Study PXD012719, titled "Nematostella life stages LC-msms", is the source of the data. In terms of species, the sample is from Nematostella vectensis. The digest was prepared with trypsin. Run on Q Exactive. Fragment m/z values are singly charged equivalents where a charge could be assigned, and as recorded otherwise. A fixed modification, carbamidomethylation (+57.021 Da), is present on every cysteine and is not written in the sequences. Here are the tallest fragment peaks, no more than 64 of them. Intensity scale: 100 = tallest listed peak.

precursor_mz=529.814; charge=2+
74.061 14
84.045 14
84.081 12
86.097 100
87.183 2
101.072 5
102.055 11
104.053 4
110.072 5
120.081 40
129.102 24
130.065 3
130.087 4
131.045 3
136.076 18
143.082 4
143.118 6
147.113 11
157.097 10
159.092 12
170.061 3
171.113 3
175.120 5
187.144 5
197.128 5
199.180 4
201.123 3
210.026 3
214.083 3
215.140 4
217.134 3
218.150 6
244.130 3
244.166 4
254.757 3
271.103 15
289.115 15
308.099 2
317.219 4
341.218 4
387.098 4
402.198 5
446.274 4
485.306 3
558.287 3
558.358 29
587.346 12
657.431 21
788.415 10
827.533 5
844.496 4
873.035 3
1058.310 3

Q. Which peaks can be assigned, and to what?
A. 147.113 y1 +K, 218.150 y2 +A, 317.219 y3 +V, 558.358 y6 +GLA, 657.431 y7 +V, 827.533 y9 +GL, 131.045 b1 +(carb)-S, 289.115 b3 +TG, 402.198 b4 +L, 558.287 b6 +VG, 129.102 y1-H2O, 130.087 y1-NH3, 201.123 y2-NH3, 214.083 b2-H2O, 271.103 b3-H2O, 143.118 GL-CO internal, 157.097 VG internal, 171.113 GL internal, 341.218 VGLA internal, 74.061 T immonium, 84.081 K-NH3 immonium, 86.097 L/I immonium

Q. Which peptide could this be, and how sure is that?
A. (carb)-STGLVGLAVAK (prob. 90%)

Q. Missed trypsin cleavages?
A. No missed sites.

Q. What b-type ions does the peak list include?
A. b1, b3, b4 and b6.

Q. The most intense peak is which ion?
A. The identity of the m/z 86.097 peak is L/I immonium: the immonium ion of leucine or isoleucine.

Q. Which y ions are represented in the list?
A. y1, y2, y3, y6, y7 and y9.